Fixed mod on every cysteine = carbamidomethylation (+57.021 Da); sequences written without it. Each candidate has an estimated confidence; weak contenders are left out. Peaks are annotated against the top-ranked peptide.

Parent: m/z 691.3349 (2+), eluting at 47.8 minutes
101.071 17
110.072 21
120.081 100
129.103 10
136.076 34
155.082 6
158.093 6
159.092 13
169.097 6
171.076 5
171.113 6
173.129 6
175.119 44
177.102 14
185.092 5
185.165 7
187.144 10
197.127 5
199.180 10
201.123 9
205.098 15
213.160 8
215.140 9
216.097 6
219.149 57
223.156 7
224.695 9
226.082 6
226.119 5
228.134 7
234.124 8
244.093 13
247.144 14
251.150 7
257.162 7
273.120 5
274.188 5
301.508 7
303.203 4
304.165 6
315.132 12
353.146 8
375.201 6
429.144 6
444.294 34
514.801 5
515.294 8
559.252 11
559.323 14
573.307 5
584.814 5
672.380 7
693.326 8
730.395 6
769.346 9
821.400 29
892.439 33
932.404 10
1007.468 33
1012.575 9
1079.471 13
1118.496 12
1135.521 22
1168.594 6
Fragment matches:
* 175.119 = y1
* 274.188 = y2
* 444.294 = y4
* 559.323 = y5
* 821.400 = y7
* 892.439 = y8
* 1007.468 = y9
* 1135.521 = y10
* 247.144 = b2
* 375.201 = b3
* 158.093 = y1-NH3
* 257.162 = y2-NH3
* 1118.496 = y10-NH3
* 219.149 = a2
* 171.113 = AV internal
* 216.097 = QD-CO internal
* 228.134 = VQ internal
* 244.093 = QD internal
* 315.132 = QDA internal
* 101.071 = Q immonium
* 120.081 = F immonium
Candidate: FVQDAMMDAVVR
Estimated confidence: 99%
Mods: none | Formula: C59H96N16O18S2 | Mass error: +1.6 ppm | Intensity explained: 56% | Observed mass: 1380.655 Da

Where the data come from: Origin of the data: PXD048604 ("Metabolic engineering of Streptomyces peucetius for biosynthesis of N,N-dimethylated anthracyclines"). The biological material was derived from Streptomyces peucetius subsp. caesius. Peptides were generated by digestion with trypsin. Recorded with HCD fragmentation (instrument: Q Exactive HF).